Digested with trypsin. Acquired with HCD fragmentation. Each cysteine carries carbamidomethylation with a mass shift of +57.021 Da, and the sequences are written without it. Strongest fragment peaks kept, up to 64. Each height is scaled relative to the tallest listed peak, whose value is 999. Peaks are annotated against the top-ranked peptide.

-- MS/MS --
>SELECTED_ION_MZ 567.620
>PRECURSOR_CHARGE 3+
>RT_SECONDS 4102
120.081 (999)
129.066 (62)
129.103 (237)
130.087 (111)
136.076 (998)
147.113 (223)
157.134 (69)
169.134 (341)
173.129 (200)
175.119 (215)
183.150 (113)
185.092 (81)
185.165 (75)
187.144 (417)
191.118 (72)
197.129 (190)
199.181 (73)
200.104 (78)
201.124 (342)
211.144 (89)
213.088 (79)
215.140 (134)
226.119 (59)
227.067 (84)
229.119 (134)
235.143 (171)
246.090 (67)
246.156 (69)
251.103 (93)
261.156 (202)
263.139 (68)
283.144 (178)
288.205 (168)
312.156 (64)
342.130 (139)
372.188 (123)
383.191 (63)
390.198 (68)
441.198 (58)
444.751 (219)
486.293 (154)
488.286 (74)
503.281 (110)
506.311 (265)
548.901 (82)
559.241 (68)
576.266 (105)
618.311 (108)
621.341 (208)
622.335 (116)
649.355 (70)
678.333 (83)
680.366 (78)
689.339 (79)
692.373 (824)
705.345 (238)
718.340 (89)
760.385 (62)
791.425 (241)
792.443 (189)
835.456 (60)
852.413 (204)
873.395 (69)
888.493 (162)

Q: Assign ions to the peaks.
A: imm(F) = 120.081 | y1-18 = 129.103 | y1-17 = 130.087 | imm(Y) = 136.076 | y1 = 147.113 | a2 = 235.143 | y2 = 261.156 | b2 = 263.139 | y3-18 = 372.188 | y3 = 390.198 | y4 = 503.281 | y5 = 618.311 | y6 = 705.345 | b7-18 = 718.340 | y14-18^2+ = 760.385 | y7 = 852.413

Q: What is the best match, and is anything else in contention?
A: YVGDTLSIFSDIENK
Chance of being right: 99%
Lower-ranked matches: none found

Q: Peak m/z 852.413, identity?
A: Peak at m/z 852.413, assigned y7: the last 7 residues (FSDIENK), charge 1+.

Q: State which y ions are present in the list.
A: y1, y2, y3, y4, y5, y6 and y7.

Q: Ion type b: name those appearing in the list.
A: b2.

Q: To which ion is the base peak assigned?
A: The ion observed at m/z 120.081 is imm(F). It represents the immonium ion of phenylalanine.